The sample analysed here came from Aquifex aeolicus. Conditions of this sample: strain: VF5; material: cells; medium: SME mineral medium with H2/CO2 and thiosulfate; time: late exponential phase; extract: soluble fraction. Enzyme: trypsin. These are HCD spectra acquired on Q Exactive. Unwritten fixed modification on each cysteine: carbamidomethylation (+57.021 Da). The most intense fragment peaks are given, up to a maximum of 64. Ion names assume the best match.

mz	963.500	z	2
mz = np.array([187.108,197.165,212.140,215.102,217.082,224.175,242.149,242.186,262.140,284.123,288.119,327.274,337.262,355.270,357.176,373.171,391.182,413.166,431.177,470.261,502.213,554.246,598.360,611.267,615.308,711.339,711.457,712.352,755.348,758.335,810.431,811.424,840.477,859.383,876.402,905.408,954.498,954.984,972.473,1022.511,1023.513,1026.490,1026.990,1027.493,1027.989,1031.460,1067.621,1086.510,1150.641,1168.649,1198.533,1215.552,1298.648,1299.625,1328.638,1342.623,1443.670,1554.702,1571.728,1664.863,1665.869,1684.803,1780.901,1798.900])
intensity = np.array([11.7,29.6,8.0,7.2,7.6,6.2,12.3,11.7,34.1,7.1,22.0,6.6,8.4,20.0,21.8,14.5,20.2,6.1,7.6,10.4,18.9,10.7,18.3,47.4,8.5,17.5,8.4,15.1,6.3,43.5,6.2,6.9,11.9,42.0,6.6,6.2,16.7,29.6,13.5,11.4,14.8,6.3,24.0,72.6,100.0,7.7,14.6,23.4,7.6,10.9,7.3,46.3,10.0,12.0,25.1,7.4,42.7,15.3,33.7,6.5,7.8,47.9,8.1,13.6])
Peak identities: y(14) = 1684.803 | y(5) = 611.267 | y(10) = 1215.552 | y(6) = 758.335 | y(12) = 1443.670 | y(7) = 859.383 | y(2) = 262.140 | y(13) = 1571.728 | precursor-NH3++ = 954.984 | y(11) = 1328.638 | y(9) = 1086.510 | int LQD = 357.176 | y(3) = 391.182 | b(3) = 355.270 | b(5) = 598.360 | precursor-H2O++ = 954.498 | y(13)-NH3 = 1554.702 | y(3)-H2O = 373.171 | y(8) = 972.473 | int LQ = 242.149 | b(7) = 840.477 | b(2) = 242.186 | b(10) = 1168.649 | y(4) = 554.246 | int ILQD = 470.261 | b(3)-H2O = 337.262 | b(14) 13C = 1665.869 | b(10)-H2O = 1150.641 | y(10)-NH3 = 1198.533 | a(3) = 327.274 | b(14) = 1664.863 | b(2)-H2O = 224.175
First choice: KILQDIENLTFGYEDK
Est. probability: 99%
Other possibilities: -
Modifications: none; Cleavages seen: 13 of 15; Protein: Phosphoenolpyruvate synthase (ppsA, O67899); Taxon: Aquifex aeolicus; Observed mass: 1924.985 Da; Order not fixed by the main ion series: K1-I2, D15-K16